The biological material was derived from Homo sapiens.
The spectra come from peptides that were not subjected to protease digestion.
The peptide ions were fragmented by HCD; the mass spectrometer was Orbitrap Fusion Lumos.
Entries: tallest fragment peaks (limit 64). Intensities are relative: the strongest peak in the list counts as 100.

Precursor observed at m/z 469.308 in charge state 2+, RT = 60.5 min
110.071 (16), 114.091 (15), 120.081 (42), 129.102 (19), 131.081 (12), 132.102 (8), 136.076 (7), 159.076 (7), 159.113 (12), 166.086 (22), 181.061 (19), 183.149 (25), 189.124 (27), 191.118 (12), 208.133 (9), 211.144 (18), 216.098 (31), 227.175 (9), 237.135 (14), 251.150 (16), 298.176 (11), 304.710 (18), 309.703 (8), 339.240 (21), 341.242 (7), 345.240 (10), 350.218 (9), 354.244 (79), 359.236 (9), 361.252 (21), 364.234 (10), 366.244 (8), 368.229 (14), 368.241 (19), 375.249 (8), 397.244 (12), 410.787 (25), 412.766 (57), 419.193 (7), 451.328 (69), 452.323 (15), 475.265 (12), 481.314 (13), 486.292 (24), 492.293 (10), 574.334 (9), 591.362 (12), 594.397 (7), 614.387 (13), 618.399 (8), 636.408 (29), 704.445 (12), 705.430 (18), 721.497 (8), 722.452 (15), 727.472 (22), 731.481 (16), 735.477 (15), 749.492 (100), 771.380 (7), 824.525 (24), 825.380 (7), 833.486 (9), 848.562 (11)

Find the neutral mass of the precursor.
Mass (neutral) 936.601 Da, computed as (m/z − 1.00728) × 2.

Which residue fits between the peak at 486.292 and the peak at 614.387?
Measured gap 128.095 versus residue mass 128.095: a match to lysine (K).

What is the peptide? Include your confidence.
LPLKPSLVA - 0.99

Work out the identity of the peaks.
183.149 a2+; 189.124 y2+; 211.144 b2+; 298.176 int(PSL); 309.703 b6-H2O++; 339.240 int(PLK); 366.244 b7-H2O++; 375.249 b7++; 397.244 int(PSLV); 412.766 y8++; 452.323 b4+; 486.292 y5+; 614.387 y6+; 618.399 b6-H2O+; 636.408 b6+; 721.497 a7+; 727.472 y7+; 731.481 b7-H2O+; 749.492 b7+; 824.525 y8+; 848.562 b8+
Probably mixed in: SQQILHVI (2+, m/z 469.28): 132.102 y1+; 216.098 b2+; 368.229 y3+; 481.314 y4+; 594.397 y5+; 722.452 y6+